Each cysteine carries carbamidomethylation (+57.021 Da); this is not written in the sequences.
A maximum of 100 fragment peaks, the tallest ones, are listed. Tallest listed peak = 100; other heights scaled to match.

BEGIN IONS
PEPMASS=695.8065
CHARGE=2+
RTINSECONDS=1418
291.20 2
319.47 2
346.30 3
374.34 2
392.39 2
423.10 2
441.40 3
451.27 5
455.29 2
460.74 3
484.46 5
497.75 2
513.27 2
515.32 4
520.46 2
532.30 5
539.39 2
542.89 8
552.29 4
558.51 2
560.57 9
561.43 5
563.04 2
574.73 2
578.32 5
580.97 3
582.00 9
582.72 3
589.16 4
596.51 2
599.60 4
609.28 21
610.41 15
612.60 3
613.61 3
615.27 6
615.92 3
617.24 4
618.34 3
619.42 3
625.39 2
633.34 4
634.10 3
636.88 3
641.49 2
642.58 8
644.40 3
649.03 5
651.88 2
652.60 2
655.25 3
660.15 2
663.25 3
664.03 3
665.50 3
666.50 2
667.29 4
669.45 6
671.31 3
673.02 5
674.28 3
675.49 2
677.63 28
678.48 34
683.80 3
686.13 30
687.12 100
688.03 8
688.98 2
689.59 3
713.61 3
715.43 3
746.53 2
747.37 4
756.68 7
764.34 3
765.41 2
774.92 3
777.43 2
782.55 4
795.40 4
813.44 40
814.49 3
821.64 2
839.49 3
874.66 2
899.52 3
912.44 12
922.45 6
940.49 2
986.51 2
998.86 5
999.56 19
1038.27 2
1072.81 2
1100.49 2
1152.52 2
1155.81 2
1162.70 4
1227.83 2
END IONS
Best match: GNGYSVGFGTCSGK (prob. 99%)
Chemical formula: C58H87N17O21S; Calculated monoisotopic mass: 1389.5983 Da; Precursor error: +0.1 ppm; Explained intensity: 41%; Bonds covered: 8 of 13; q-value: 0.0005; Measured neutral mass: 1389.598 Da; Residues whose order the peaks leave open: G1-G3, G7-F8, S12-K14
Ion assignments: y3 (291.20); y5 (552.29); b6 (578.32); y11^2 (582.00); y6 (609.28); b7-H2O (617.24); precursor-H2O^2 (687.12); b8-H2O (764.34); b8 (782.55); y8-H2O (795.40); y8 (813.44); y8 M+1 (814.49); b9 (839.49); y9 (912.44); b10-H2O (922.45); b10 (940.49); y10 (999.56); b11 (1100.49)

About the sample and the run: Conditions of this sample: organism: Glycine max (soybean). Digestion was done with trypsin. Analysis was carried out on LTQ Orbitrap. Expect fragment mass errors of up to 0.5 m/z.